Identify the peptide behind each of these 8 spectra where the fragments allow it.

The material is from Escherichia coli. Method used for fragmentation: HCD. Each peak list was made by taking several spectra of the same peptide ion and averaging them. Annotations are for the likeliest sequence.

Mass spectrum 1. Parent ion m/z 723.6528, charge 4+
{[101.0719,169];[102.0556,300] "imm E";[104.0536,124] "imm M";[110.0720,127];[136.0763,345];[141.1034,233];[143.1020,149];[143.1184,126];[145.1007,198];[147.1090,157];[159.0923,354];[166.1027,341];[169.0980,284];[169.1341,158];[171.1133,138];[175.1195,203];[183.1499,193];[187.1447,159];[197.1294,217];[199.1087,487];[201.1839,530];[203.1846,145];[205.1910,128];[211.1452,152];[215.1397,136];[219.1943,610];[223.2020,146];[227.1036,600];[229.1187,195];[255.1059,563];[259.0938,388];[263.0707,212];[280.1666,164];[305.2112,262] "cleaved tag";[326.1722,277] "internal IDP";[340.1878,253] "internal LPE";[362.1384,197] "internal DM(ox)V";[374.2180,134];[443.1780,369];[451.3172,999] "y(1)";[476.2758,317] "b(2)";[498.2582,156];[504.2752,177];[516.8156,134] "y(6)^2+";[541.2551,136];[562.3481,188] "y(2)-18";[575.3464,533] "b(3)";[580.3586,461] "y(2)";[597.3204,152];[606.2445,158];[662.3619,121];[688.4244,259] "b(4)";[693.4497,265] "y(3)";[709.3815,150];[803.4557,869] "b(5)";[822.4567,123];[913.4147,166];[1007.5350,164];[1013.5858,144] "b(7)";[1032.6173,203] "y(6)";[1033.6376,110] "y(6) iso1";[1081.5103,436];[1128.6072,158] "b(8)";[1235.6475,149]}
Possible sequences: {"(itraq8)-GNVIDPLDM(ox)VDGISLPELLEK(itraq8)": 0.99}
Mods: an iTRAQ 8-plex tag on the N-terminus, oxidation on M9 and an iTRAQ 8-plex tag on K21 | Protein match: Valine--tRNA ligase (valS, P07118) | Taxon: Escherichia coli | Residues the ladder does not order: G1-N2, P6-L7, M9-L15, P16-L18

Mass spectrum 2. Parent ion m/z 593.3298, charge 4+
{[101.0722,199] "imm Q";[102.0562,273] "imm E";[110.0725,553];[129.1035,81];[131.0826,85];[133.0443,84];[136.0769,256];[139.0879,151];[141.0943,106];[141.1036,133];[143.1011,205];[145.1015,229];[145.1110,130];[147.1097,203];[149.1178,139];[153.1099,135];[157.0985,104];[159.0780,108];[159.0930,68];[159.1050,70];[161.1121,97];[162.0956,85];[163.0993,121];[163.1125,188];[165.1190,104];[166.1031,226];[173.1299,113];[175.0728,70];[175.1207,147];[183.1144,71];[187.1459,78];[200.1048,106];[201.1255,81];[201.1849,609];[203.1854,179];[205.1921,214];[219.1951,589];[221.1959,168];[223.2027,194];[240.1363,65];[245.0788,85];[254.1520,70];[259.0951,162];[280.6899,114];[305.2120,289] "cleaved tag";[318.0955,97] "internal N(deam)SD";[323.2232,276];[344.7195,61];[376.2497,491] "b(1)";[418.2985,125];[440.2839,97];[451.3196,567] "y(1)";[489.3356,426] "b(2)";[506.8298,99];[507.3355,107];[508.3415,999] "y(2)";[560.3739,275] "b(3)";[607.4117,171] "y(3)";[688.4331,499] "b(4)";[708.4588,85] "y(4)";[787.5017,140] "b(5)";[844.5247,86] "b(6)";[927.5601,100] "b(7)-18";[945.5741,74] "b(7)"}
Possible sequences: {"(itraq8)-AIAQVGTISAN(deam)SDETVGK(itraq8)": 0.99}
Mods: an iTRAQ 8-plex tag on the N-terminus, deamidation on N11 and an iTRAQ 8-plex tag on K18 | Protein match: Chaperonin GroEL (groEL, P0A6F5) | Taxon: Escherichia coli | Residues the ladder does not order: I8-E14

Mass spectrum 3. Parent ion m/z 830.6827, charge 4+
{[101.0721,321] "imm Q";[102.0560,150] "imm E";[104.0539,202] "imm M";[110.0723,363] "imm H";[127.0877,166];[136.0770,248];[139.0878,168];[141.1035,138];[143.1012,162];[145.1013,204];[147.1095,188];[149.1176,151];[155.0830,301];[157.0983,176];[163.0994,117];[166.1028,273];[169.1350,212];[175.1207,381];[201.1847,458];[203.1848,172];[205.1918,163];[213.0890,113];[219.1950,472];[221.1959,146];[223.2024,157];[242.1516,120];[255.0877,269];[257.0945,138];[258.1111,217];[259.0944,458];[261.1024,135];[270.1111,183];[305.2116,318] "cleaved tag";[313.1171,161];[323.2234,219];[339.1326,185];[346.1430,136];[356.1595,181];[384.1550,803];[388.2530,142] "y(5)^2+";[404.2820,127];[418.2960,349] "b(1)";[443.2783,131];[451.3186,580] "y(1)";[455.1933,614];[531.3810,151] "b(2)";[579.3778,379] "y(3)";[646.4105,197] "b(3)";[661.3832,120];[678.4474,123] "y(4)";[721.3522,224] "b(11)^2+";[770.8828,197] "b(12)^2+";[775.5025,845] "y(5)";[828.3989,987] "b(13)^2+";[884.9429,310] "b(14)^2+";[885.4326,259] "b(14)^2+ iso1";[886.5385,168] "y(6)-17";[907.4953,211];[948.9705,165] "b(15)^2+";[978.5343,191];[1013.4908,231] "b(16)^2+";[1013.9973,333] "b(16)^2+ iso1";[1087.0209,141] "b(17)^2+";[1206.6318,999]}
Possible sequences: {"(itraq8)-IIN(deam)GGEHADN(deam)NVDIQEFMIQPVGAK(itraq8)": 0.50, "(itraq8)-IIN(deam)GGEHADNN(deam)VDIQEFMIQPVGAK(itraq8)": 0.45}
Protein match: Enolase (eno, P0A6P9) | Taxon: Escherichia coli

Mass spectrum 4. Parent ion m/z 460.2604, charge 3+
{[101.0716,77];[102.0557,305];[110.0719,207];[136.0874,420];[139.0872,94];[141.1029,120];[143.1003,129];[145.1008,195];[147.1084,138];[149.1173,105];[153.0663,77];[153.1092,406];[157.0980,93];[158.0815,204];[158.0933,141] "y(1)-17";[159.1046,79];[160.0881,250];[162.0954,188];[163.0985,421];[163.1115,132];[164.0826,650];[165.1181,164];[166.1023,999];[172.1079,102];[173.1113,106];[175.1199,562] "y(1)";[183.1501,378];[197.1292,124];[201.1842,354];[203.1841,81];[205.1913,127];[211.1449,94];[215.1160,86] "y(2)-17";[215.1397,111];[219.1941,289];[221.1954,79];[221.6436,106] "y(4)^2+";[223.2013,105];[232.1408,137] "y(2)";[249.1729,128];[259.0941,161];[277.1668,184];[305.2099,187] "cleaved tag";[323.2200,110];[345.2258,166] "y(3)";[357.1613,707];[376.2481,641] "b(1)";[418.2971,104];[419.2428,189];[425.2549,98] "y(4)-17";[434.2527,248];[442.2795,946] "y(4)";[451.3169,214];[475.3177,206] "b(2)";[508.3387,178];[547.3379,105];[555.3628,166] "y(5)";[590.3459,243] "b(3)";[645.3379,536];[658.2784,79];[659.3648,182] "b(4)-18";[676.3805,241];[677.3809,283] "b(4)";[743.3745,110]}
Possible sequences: {"(itraq8)-AVDSM(ox)IPIGR": 0.99}
Mods: an iTRAQ 8-plex tag on the N-terminus and oxidation on M5 | Protein match: ATP synthase subunit alpha (atpA, P0ABB0) | Taxon: Escherichia coli | Residues the ladder does not order: none

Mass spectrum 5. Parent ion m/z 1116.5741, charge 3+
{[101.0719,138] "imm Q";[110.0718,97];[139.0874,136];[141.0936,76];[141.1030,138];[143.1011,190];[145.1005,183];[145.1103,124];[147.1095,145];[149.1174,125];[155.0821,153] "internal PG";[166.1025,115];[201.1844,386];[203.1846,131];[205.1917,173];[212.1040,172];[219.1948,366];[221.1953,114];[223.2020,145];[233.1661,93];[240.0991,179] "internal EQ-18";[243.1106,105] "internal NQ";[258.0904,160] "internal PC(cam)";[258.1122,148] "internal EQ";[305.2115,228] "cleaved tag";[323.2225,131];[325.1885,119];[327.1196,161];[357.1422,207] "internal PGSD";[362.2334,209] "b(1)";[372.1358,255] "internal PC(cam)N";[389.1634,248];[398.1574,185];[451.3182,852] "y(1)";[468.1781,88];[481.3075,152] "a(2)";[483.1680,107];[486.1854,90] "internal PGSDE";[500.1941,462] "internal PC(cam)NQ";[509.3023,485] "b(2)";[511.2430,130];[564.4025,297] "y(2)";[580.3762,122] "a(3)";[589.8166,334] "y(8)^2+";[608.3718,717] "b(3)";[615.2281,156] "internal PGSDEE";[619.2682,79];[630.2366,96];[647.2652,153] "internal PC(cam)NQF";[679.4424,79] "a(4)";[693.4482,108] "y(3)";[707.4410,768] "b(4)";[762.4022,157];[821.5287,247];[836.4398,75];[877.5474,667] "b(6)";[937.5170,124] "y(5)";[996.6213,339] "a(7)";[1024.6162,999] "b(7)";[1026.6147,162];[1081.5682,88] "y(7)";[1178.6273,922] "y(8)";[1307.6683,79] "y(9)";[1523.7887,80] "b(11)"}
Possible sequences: {"(itraq8)-GFVVLGFPC(cam)NQFLEQEPGSDEEIK(itraq8)": 0.99}
Mods: an iTRAQ 8-plex tag on the N-terminus, carbamidomethylation on C9 and an iTRAQ 8-plex tag on K24 | Residues the ladder does not order: L5-G6, P8-Q11, F12-Q15, G18-S19, D20-E21

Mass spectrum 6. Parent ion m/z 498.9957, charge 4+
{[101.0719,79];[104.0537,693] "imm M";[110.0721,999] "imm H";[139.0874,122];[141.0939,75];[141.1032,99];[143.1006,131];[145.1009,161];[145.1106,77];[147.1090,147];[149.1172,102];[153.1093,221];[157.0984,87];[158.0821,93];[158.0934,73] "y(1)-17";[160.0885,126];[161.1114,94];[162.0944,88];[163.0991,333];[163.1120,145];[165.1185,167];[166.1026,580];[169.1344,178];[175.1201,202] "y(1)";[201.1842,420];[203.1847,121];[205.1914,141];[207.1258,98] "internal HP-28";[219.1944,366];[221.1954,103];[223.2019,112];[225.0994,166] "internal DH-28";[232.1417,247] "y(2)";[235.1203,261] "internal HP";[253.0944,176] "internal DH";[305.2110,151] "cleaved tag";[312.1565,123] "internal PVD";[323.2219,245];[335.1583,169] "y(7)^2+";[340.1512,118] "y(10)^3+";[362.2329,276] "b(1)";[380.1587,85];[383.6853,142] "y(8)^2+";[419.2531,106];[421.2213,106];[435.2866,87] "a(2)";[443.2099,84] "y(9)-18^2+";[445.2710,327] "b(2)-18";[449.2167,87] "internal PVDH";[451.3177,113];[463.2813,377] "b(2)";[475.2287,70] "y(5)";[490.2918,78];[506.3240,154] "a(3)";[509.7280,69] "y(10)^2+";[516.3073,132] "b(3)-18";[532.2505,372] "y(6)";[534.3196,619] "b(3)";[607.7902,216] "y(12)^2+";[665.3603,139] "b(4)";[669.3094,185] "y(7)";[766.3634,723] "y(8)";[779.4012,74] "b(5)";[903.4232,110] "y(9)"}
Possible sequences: {"(itraq8)-GTAMNPVDHPHGGGEGR": 0.99}
Mods: an iTRAQ 8-plex tag on the N-terminus | Protein match: Large ribosomal subunit protein uL2 (rplB, P60422) | Taxon: Escherichia coli | Residues the ladder does not order: P6-V7, G13-E15

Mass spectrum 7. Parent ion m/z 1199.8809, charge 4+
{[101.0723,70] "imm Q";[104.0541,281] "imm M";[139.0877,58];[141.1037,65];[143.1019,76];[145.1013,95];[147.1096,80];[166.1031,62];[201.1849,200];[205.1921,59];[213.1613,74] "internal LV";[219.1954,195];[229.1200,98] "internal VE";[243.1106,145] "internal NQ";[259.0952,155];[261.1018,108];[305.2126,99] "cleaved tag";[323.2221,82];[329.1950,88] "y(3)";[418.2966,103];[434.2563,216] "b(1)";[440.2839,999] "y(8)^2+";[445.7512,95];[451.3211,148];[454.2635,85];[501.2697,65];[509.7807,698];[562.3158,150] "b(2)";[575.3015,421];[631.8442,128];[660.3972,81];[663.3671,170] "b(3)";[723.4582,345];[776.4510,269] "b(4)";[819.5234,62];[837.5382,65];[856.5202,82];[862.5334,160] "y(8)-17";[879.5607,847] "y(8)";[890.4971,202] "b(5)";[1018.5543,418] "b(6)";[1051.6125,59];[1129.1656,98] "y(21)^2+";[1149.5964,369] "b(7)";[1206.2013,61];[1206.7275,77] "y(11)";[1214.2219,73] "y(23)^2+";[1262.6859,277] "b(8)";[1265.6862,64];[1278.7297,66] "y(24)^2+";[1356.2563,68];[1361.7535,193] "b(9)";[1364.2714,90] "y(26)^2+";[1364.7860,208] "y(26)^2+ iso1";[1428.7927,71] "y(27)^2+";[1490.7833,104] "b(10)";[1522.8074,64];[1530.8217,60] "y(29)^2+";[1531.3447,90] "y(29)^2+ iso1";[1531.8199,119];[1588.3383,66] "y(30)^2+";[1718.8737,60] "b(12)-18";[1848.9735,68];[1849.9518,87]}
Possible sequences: {"(itraq8)-EQTLNQMLVEMDGFEGNEGIIVIAATNRPDVLDPALLRPGR": 0.99}
Mods: an iTRAQ 8-plex tag on the N-terminus | Protein match: ATP-dependent zinc metalloprotease FtsH (ftsH, P0AAI3) | Taxon: Escherichia coli | Residues the ladder does not order: G13-F14, G16-N17, G19-I20, I21-D30, V31-D33, P34-R38, P39-R41

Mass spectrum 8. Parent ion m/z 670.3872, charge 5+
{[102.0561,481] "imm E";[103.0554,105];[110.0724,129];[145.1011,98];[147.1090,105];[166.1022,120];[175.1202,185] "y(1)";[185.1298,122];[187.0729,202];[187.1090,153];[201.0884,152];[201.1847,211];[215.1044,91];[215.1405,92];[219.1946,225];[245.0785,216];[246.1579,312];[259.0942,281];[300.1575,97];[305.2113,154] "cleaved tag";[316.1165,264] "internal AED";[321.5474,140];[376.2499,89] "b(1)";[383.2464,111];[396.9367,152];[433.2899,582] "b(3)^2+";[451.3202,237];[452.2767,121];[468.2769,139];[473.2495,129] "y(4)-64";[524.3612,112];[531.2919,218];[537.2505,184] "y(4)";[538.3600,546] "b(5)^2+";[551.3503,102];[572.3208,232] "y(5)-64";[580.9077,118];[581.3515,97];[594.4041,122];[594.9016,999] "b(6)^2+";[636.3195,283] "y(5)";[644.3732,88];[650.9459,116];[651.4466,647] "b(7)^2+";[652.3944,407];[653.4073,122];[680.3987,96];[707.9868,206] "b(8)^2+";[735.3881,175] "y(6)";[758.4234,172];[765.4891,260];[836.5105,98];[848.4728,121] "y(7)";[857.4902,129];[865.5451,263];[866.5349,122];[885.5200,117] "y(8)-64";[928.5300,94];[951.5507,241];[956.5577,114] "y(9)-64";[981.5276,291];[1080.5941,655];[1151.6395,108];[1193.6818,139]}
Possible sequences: {"(itraq8)-AGK(itraq8)PLLIIAEDVEGEALATLVVNTM(ox)R": 0.90}
Mods: an iTRAQ 8-plex tag on the N-terminus, an iTRAQ 8-plex tag on K3 and oxidation on M25 | Protein match: Chaperonin GroEL (groEL, P0A6F5) | Taxon: Escherichia coli | Residues the ladder does not order: G2-K3, P4-L5, A9-T19, N23-M25